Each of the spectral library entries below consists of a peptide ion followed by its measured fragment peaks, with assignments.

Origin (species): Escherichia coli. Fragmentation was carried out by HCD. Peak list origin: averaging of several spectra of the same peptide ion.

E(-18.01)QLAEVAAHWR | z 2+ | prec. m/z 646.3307
MZ=353.1778; y=100; ann=b3 / MZ=640.3250; y=93; ann=y5 / MZ=739.3919; y=86; ann=y6 / MZ=868.4329; y=78; ann=y7 / MZ=939.4715; y=49; ann=y8 / MZ=424.2148; y=43; ann=b4 / MZ=240.0951; y=41; ann=b2 / MZ=569.2873; y=39; ann=y4 / MZ=498.2517; y=27; ann=y3 / MZ=175.1165; y=27; ann=y1
MZ=553.2581; y=25; ann=b5 / MZ=129.1005; y=24 / MZ=159.0900; y=24; ann=imm. W / MZ=470.2408; y=23; ann=y8++ / MZ=361.1966; y=20; ann=y2 / MZ=120.0790; y=19 / MZ=110.0699; y=19; ann=imm. H / MZ=201.0853; y=18; ann=int(AE) / MZ=314.1688; y=17; ann=int(LAE) / MZ=325.1835; y=16; ann=a3
MZ=234.1439; y=14 / MZ=629.3311; y=14 / MZ=185.1263; y=12; ann=int(LA) / MZ=147.1115; y=10
Chance of being right: 99%

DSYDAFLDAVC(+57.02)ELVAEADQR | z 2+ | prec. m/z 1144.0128
MZ=303.1789; y=100; ann=y2 / MZ=1190.5490; y=59; ann=y10 / MZ=689.3218; y=52; ann=y6 / MZ=788.3928; y=27; ann=y7 / MZ=1475.6766; y=26; ann=y13 / MZ=489.2439; y=23; ann=y4 / MZ=618.2869; y=23; ann=y5 / MZ=1289.6141; y=22; ann=y11 / MZ=552.1955; y=16; ann=b5 / MZ=175.1193; y=13; ann=y1
Chance of being right: 99%

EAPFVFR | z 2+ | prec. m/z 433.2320
MZ=70.0659; y=100; ann=imm. P / MZ=86.0971; y=84 / MZ=333.1922; y=39; ann=y5++ / MZ=72.0816; y=38; ann=imm. V / MZ=120.0811; y=33; ann=imm. F / MZ=568.3245; y=31; ann=y4 / MZ=421.2560; y=30; ann=y3 / MZ=136.0758; y=27 / MZ=217.1338; y=26; ann=int(PF-CO) / MZ=175.1192; y=22; ann=y1
MZ=110.0717; y=21 / MZ=173.0923; y=20; ann=a2 / MZ=322.1875; y=17; ann=y2 / MZ=155.0817; y=15 / MZ=665.3774; y=14; ann=y5 / MZ=245.1288; y=13; ann=int(PF) / MZ=249.1599; y=11 / MZ=129.1025; y=10 / MZ=130.0654; y=10 / MZ=84.0815; y=10
MZ=223.1556; y=10 / MZ=102.0555; y=9; ann=a1 / MZ=147.1129; y=9 / MZ=84.0451; y=8; ann=imm. E-H2O / MZ=183.0766; y=8; ann=b2-H2O / MZ=361.2072; y=7 / MZ=157.1338; y=6 / MZ=280.1293; y=6; ann=b3-H2O / MZ=177.1023; y=6 / MZ=262.1392; y=6
MZ=277.1553; y=5 / MZ=251.1492; y=5 / MZ=116.0710; y=5 / MZ=201.0870; y=5; ann=b2 / MZ=130.0865; y=4 / MZ=233.1651; y=4 / MZ=104.0533; y=4 / MZ=143.1181; y=4 / MZ=305.1607; y=3; ann=y2-NH3 / MZ=74.0608; y=3
Chance of being right: 99%

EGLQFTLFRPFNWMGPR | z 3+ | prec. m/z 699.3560
MZ=834.9284; y=100; ann=y13++ / MZ=761.3934; y=76; ann=y12++ / MZ=898.9578; y=45; ann=y14++ / MZ=710.8699; y=30; ann=y11++ / MZ=1004.4781; y=28; ann=y8 / MZ=890.4452; y=27; ann=y14-NH3++ / MZ=654.3276; y=26; ann=y10++ / MZ=187.0717; y=19; ann=b2 / MZ=282.1453; y=17; ann=b3-H2O / MZ=299.1720; y=17; ann=int(GLQ)
MZ=254.1502; y=16 / MZ=211.1445; y=13 / MZ=410.2040; y=12; ann=b4-H2O / MZ=242.1503; y=11; ann=int(LQ) / MZ=227.1027; y=11 / MZ=169.0612; y=10; ann=b2-H2O / MZ=580.7937; y=10; ann=y9++ / MZ=183.1495; y=9 / MZ=312.1665; y=8; ann=y3-NH3 / MZ=826.4220; y=8; ann=y13-NH3++
MZ=175.1193; y=8; ann=y1 / MZ=212.1034; y=8 / MZ=593.6372; y=7 / MZ=825.9220; y=6; ann=y13-H2O++ / MZ=255.1462; y=6; ann=y2-NH3 / MZ=646.3146; y=6; ann=y5 / MZ=231.1139; y=5 / MZ=984.0105; y=5; ann=y16++ / MZ=329.1932; y=5; ann=y3 / MZ=360.1548; y=5
MZ=159.0919; y=5; ann=imm. W / MZ=955.4983; y=5; ann=y15++ / MZ=287.1504; y=5 / MZ=215.1392; y=5; ann=int(TL) / MZ=187.1079; y=5 / MZ=300.1556; y=5; ann=b3 / MZ=460.2340; y=4; ann=y4 / MZ=217.1353; y=4 / MZ=1290.6205; y=4; ann=y10-NH3 / MZ=889.9524; y=4; ann=y14-H2O++
Chance of being right: 99%